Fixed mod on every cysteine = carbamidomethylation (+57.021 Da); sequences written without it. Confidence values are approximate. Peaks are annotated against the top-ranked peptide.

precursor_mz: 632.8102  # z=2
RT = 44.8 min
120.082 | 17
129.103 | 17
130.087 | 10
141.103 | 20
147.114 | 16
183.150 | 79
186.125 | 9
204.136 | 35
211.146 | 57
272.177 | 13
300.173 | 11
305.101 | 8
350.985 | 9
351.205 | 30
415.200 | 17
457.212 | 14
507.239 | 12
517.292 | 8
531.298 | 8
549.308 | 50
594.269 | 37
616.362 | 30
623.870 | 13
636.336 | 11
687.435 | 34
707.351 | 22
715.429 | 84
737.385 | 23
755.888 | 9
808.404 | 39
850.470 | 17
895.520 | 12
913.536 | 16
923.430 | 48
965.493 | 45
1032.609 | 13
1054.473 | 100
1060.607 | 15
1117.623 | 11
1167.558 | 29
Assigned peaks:
- 1054.473: y9
- 183.150: a2
- 211.146: b2
- 923.430: y8
- 808.404: y7
- 594.269: y5
- 1167.558: y10
- 707.351: y6
- 457.212: b4
- 507.239: y4
Best match: PLMDTLSSMNR, 0.99
PTMs: none
Monoisotopic mass: 1263.5951 Da
Error: +8.5 ppm
Explained intensity: 42%
Measured neutral mass: 1263.606 Da
Order not fixed by the main ion series: S8-R11

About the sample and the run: Organism(s): Homo sapiens. MS2 fragmentation method: HCD.